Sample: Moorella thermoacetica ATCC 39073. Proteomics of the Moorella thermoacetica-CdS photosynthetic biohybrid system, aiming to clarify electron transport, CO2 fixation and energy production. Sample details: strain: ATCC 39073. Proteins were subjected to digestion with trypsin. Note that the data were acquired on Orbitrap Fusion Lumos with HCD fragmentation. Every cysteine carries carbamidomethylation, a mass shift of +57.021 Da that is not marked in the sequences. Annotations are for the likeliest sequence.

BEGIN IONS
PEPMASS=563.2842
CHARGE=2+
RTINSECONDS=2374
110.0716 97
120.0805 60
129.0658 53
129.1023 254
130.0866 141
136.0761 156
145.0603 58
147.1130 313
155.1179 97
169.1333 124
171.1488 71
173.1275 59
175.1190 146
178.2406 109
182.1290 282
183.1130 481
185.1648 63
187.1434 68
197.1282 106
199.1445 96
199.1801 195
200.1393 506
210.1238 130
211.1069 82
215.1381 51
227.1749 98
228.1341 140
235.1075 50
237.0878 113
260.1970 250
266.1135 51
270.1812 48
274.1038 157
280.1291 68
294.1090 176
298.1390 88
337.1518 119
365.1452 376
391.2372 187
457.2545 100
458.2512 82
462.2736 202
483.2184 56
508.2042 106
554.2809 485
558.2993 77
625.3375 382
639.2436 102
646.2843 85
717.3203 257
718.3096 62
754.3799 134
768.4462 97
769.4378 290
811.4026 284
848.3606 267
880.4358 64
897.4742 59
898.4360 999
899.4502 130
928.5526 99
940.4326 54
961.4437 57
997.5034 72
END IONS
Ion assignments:
mz,ion
129.1023,y1-H2O
130.0866,y1-NH3
136.0761,imm Y
145.0603,internal SG
147.1130,y1
200.1393,a2
210.1238,b2-H2O
211.1069,b2-NH3
228.1341,b2
235.1075,internal YA
260.1970,y2
274.1038,internal SGE
298.1390,b3-NH3
391.2372,y3
462.2736,y4
483.2184,b5-H2O
554.2809,precursor-H2O++
625.3375,y5
646.2843,b6-H2O
717.3203,b7-H2O
718.3096,b7-NH3
754.3799,y6
811.4026,y7
848.3606,b8-H2O
898.4360,y8
961.4437,b9-H2O
997.5034,y9
Best match: QVSGEYAMLK
Assignment confidence: 99%
Elemental formula: C49H80N12O16S
Precursor mass error: +0.2 ppm
Share of listed intensity explained: 57%
Cleavages seen: 9 of 9
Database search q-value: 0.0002
Precursor neutral mass: 1124.554 Da
Order not shown by the fragments: none